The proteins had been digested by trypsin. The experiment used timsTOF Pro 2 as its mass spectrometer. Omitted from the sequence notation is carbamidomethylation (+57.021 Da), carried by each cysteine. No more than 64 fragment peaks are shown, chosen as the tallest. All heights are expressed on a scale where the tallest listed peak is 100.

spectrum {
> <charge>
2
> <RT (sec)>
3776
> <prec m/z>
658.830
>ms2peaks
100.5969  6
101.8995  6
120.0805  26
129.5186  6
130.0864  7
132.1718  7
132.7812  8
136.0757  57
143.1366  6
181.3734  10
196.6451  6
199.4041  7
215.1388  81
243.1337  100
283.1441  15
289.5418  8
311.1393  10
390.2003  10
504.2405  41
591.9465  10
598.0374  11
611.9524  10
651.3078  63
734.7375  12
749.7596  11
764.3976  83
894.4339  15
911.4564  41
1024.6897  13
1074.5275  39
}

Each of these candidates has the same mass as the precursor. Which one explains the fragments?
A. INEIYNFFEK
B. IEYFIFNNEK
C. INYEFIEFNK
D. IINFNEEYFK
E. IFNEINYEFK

Answer: B

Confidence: confident
Peak labels: immonium F = 120.0805, y1-NH3 = 130.0864, immonium Y = 136.0757, a2 = 215.1388, b2 = 243.1337, YF-CO internal = 283.1441, YF internal = 311.1393, y3 = 390.2003, y4 = 504.2405, y5 = 651.3078, y6 = 764.3976, y7-NH3 = 894.4339, y7 = 911.4564, y8 = 1074.5275